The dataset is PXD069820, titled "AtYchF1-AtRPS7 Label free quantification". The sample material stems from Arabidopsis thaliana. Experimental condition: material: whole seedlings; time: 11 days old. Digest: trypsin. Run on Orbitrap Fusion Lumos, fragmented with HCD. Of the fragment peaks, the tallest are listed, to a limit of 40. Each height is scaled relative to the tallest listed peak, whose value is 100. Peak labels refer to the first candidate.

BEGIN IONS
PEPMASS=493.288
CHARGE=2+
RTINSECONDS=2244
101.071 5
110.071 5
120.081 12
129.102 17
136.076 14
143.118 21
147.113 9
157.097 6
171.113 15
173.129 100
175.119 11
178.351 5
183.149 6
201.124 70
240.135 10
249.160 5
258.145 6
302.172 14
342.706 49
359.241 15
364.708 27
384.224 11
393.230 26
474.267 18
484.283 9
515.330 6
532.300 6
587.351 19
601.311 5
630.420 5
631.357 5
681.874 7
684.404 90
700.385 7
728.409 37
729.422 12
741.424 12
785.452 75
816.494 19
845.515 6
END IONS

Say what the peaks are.
175.119: y_1 +R, 359.241: y_3 +AL, 474.267: y_4 +D, 587.351: y_5 +L, 684.404: y_6 +P, 342.706: y_6++, 785.452: y_7 +T, 393.230: y_7++, 201.124: b_2 +TV, 302.172: b_3 +T, 384.224: y_7-H2O++, 173.129: a_2, 484.283: p-H2O++

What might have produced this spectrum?
TVTPLDALR
Confidence in the match: near certain, 99%

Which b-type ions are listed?
b2 and b3.

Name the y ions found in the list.
y1, y3, y4, y5, y6 and y7.

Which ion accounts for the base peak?
Identity of m/z 173.129: a_2 - the first 2 residues (TV), charge 1+, minus CO.